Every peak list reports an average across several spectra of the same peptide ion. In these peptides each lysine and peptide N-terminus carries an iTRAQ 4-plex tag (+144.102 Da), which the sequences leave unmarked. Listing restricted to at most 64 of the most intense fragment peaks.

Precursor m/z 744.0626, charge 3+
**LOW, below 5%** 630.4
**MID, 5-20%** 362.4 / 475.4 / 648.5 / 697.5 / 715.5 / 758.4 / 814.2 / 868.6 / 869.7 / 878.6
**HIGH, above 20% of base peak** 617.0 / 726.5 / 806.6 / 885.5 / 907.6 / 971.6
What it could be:
- FETLSYLPDLTDSELAK (90%)
Calculated monoisotopic mass: 2229.1660 Da | Matched intensity: 70% | Backbone bonds with an ion: 7 of 16 | Source protein: Ribulose bisphosphate carboxylase small subunit 1A, chloroplastic (RBCS-1A, P10795) | Protein's organism: Arabidopsis thaliana
Fragment annotation: {"y2": 362.4, "y3": 475.4, "y10 2+": 617.0, "y6": 806.6, "b13 2+": 814.2, "b14-H2O 2+": 869.7, "b14 2+": 878.6, "b6": 885.5, "y7": 907.6}

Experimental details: Sample species: Arabidopsis thaliana. Fragmentation | CID. Expect fragment mass errors of up to 0.5 m/z.